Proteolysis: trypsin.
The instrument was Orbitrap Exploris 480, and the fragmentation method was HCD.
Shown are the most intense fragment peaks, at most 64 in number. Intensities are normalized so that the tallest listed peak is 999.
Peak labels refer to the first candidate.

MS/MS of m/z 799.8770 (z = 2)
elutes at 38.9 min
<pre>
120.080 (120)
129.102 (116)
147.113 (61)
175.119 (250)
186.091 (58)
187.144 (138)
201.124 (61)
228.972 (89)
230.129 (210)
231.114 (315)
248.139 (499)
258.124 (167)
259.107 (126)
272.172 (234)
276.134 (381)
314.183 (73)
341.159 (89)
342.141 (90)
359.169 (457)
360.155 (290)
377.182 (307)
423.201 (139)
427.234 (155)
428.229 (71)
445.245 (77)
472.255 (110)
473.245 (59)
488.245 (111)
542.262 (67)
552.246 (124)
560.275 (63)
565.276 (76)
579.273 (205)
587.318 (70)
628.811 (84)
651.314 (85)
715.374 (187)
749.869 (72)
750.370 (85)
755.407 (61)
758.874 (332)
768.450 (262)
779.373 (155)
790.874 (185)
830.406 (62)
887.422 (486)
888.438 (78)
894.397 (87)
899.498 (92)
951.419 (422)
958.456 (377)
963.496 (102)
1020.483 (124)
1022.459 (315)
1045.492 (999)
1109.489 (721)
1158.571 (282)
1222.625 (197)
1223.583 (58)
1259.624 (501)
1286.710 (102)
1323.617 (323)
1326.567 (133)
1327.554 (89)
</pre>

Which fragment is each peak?
1045.492 → y10-CH4SO
1109.489 → y10
1259.624 → y12-CH4SO
248.139 → a2
887.422 → y8-CH4SO
359.169 → b3-H2O
951.419 → y8
276.134 → b2
958.456 → y9-CH4SO
1323.617 → y12
1022.459 → y9
377.182 → b3
360.155 → b3-NH3
1158.571 → y11-CH4SO
175.119 → y1
715.374 → y6-CH4SO
790.874 → parent-H2O^2
258.124 → b2-H2O
779.373 → y6
423.201 → y3
259.107 → b2-NH3
552.246 → y4
120.080 → immonium F
488.245 → y4-CH4SO
472.255 → b4-H2O
894.397 → y7
651.314 → y5
587.318 → y5-CH4SO
560.275 → b5-NH3
830.406 → y7-CH4SO
201.124 → int IS
473.245 → b4-NH3

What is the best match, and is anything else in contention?
QFTISAGDQVETM[Oxidation]R [firm]

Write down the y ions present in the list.
y1, y3, y4, y5, y6, y7, y8, y9, y10 and y12.